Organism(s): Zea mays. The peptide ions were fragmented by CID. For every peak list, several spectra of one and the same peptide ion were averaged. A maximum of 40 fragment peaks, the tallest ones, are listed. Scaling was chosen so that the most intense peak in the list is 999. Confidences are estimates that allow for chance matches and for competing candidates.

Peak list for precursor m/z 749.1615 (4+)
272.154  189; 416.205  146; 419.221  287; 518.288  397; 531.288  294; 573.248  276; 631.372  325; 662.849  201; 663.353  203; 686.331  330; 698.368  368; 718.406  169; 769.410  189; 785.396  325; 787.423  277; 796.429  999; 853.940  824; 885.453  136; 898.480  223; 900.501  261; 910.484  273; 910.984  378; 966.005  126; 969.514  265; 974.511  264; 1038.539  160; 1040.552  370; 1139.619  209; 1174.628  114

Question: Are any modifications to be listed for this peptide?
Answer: Yes (carbamidomethylation on C25).

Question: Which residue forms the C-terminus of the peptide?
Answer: R = arginine.

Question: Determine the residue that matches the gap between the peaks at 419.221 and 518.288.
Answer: The residue matching the gap of 99.067 is valine (V), residue mass 99.068.

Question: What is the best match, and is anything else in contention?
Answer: TAVFVLSSLQQIDPVAGQVAALVLC(+57.02)HTR (confidence 99%)

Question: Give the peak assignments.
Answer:
272.154: b_3
416.205: internal SSLQ
419.221: b_4
518.288: b_5
531.288: y_15(3+)
573.248: y_4
631.372: b_6
662.849: y_12(2+)
663.353: y_12(2+) iso1
686.331: y_5
698.368: y_13(2+)
718.406: b_7
785.396: y_6
787.423: b_8-H2O
796.429: y_15(2+)
853.940: y_16(2+)
898.480: y_7
900.501: b_9-H2O
910.484: y_17(2+)
910.984: y_17(2+) iso1
966.005: y_18-NH3(2+)
969.514: y_8
974.511: y_18(2+)
1038.539: y_19(2+)
1040.552: y_9
1139.619: y_10
1174.628: b_11

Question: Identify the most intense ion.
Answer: The identity of the m/z 796.429 peak is y_15(2+): the last 15 residues (PVAGQVAALVLCHTR), charge 2+.

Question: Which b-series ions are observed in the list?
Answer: b3, b4, b5, b6, b7 and b11.

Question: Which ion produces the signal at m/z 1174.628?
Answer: The signal at m/z 1174.628 is annotated b_11: the first 11 residues (TAVFVLSSLQQ), charge 1+.